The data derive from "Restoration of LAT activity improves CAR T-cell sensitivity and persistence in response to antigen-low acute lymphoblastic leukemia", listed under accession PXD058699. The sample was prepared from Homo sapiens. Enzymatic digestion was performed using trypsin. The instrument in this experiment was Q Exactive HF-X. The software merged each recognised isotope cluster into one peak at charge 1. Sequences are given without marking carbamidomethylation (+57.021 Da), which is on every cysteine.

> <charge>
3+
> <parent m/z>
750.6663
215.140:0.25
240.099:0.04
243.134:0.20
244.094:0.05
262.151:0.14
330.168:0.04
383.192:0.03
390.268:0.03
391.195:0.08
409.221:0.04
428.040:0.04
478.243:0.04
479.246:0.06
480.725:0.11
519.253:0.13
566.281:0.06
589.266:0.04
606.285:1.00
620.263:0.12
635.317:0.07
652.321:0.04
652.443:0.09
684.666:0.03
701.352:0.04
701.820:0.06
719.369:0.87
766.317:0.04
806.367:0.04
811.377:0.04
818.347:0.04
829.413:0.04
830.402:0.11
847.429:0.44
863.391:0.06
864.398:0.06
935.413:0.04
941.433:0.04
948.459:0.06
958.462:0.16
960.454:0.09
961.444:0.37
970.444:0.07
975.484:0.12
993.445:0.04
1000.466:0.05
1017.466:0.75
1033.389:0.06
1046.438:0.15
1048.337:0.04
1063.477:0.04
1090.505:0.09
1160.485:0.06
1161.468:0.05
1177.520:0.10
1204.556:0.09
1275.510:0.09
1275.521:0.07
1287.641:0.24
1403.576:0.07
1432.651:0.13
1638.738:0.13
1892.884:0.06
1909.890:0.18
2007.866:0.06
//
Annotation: 606.285 [y5], 719.369 [y6], 847.429 [y7], 215.140 [a2], 243.134 [b2], 1909.890 [y17-H3PO4], 958.462 [y8-NH3], 1046.438 [b9], 262.151 [y2], 519.253 [y4], 1432.651 [y12], 1638.738 [y14-H3PO4], 975.484 [y8], 830.402 [y7-NH3], 1090.505 [y9], 1275.510 [b11], 1204.556 [y10], 391.195 [y3], 1403.576 [b12], 948.459 [b9-H3PO4], 2007.866 [y17], 1160.485 [b10], 479.246 [y8-H2O²⁺], 244.094 [int(DQ)], 818.347 [b7], 330.168 [b3], 766.317 [b13²⁺], 409.221 [int(SAIH)], 829.413 [y7-H2O], 383.192 [b4-H2O]
Rank 1: LESAIHS[Phospho]PMNDQQISQESR, fairly high, 95%
Mods: phosphorylation on S7
Calculated monoisotopic mass: 2248.9784 Da
Mass error: -0.6 ppm
Explained intensity: 61%
Cleavages seen: 12 of 18
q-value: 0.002
Protein: Retroelement silencing factor 1 (RESF1, Q9HCM1)
Position in protein: 862-880
Protein's organism: Homo sapiens
Observed mass: 2248.977 Da
Residues whose order the peaks leave open: L1-E2, A4-S7, P8-M9, S18-R19